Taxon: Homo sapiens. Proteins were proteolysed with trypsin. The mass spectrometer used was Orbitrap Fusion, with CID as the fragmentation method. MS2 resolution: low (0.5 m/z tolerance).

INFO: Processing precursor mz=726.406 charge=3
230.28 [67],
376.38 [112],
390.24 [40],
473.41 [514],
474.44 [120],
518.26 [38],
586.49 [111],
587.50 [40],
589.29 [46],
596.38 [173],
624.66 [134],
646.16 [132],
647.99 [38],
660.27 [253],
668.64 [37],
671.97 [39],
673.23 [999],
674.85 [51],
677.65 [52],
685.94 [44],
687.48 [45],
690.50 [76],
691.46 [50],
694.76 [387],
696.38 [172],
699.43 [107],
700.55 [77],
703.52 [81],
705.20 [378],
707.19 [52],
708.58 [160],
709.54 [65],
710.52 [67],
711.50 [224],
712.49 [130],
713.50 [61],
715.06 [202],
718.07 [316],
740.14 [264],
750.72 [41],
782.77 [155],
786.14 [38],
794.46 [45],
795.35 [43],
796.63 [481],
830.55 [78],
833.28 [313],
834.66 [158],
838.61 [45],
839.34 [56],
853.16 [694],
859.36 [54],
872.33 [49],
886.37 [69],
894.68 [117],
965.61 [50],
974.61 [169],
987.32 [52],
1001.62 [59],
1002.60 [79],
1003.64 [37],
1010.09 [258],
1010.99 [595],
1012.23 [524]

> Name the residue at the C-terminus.
Lysine, written K.

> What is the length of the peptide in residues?
Residues: 13.

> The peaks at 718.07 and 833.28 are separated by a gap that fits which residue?
The peaks are 115.21 apart, matching aspartate (D) with residue mass 115.03.

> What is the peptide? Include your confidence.
(tmt)-C(cam)QAEDK(tmt)GAC(cam)LLPK(tmt)
Confidence: 99%

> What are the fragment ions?
376.38 y_1
473.41 y_2
586.49 y_3
699.43 y_4
859.36 y_5
673.23 y_8++
830.55 y_11++
894.68 y_12++
390.24 b_1
518.26 b_2
589.29 b_3
718.07 b_4
833.28 b_5
624.66 b_7++
660.27 b_8++
740.14 b_9++
796.63 b_10++
853.16 b_11++
474.44 y_2 iso1
587.50 y_3 iso1

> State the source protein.
Albumin (ALB, P02769, Bos taurus), residues 192 to 204.